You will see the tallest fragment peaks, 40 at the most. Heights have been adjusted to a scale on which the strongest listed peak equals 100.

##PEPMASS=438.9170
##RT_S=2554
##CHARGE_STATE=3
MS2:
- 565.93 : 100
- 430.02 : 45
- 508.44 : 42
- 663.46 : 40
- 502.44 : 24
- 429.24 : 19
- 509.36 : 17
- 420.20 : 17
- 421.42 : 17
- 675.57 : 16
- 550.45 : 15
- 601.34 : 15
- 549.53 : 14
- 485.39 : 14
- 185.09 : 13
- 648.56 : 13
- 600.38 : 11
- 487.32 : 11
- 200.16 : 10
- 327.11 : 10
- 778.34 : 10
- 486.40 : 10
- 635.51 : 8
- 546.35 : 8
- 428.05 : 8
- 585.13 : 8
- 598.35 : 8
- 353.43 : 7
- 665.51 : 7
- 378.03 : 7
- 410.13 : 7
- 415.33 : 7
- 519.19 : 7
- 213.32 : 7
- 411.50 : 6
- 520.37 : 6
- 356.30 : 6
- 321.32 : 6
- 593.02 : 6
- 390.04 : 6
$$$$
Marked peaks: 601.34 y12++, 321.32 b7++, 378.03 b8++ +L, 327.11 y3-H2O+, 429.24 y4-NH3+
Leading candidate: LLAAQGSLDTAVR - toss-up, 50% / another sequence or form - toss-up, 50%
Measured neutral mass: 1313.729 Da

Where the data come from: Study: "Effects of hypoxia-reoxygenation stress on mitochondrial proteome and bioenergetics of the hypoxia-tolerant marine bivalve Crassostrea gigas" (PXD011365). The biological source of the sample is Magallana gigas. Recorded for this sample: material: gill mitochondria. Cleaved with trypsin. MS/MS fragmentation: CID. Fragments were measured at unit resolution, so match them within 0.5 m/z.